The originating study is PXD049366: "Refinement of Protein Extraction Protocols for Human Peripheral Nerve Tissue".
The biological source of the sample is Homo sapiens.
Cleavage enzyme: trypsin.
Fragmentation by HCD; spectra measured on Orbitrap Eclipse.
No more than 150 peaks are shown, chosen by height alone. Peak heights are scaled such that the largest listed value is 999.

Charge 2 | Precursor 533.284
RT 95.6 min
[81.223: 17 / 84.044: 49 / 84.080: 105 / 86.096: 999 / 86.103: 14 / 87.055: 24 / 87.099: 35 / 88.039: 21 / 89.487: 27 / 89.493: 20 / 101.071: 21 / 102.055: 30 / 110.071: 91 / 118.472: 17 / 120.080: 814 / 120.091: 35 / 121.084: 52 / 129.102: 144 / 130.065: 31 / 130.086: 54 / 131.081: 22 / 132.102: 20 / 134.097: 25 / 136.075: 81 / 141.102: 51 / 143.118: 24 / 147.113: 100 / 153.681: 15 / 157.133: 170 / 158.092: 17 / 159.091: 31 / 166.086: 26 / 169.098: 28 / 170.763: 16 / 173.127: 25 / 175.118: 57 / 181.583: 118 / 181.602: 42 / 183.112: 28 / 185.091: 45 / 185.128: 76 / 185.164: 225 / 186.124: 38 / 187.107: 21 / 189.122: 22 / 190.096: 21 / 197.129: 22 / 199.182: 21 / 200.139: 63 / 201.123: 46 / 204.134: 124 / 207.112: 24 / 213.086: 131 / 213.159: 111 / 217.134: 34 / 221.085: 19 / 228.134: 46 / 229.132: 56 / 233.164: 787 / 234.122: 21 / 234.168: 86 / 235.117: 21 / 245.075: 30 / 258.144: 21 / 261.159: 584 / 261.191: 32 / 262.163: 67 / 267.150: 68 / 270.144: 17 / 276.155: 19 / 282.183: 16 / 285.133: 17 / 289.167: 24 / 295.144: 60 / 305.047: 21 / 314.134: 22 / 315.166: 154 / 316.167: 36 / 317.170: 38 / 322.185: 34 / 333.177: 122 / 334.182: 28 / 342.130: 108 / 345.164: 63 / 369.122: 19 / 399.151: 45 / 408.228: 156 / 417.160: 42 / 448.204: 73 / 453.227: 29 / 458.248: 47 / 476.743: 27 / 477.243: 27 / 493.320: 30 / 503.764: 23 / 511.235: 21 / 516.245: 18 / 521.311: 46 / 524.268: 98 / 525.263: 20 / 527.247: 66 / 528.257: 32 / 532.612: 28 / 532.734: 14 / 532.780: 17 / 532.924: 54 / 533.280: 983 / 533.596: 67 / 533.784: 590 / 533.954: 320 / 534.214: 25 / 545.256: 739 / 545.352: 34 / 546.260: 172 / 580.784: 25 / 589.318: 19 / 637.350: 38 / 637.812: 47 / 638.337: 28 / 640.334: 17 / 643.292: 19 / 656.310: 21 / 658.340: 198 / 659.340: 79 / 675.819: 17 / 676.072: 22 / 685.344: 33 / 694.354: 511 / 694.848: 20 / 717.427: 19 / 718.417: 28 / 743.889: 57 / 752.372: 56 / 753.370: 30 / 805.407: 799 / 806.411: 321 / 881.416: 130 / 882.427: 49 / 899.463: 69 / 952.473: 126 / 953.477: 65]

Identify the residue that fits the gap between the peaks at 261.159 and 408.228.
The difference is 147.069, which corresponds to phenylalanine (F), residue mass 147.068.

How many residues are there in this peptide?
9 residues long.

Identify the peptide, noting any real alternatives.
IFFLPDEGK
ID confidence: near certain, 99%
Could also be: -

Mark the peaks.
84.044 -> Imm-E-H2O | 84.080 -> Imm-K-NH3 | 86.096 -> Imm-L/I | 87.099 -> Imm-L/I+i | 88.039 -> Imm-D | 102.055 -> Imm-E | 120.080 -> Imm-F | 121.084 -> Imm-F+i | 129.102 -> y1-H2O | 130.086 -> y1-NH3 | 147.113 -> y1 | 185.091 -> int(PD-CO) | 186.124 -> y2-H2O | 187.107 -> y2-NH3 | 204.134 -> y2 | 213.086 -> int(PD) | 233.164 -> a2 | 234.168 -> a2+i | 245.075 -> int(DE) | 261.159 -> b2 | 262.163 -> b2+i | 267.150 -> int(FF-CO) | 295.144 -> int(FF) | 315.166 -> y3-H2O | 316.167 -> y3-H2O+i | 333.177 -> y3 | 334.182 -> y3+i | 342.130 -> int(PDE) | 399.151 -> int(PDEG) | 408.228 -> b3 | 448.204 -> y4 | 476.743 -> y8^2 | 477.243 -> y8^2+i | 493.320 -> a4 | 521.311 -> b4 | 527.247 -> y5-H2O | 545.256 -> y5 | 546.260 -> y5+i | 640.334 -> y6-H2O | 658.340 -> y6 | 659.340 -> y6+i | 805.407 -> y7 | 806.411 -> y7+i | 952.473 -> y8 | 953.477 -> y8+i

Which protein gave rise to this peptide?
Alpha-1-antitrypsin (SERPINA1, P01009), residues 275 to 283.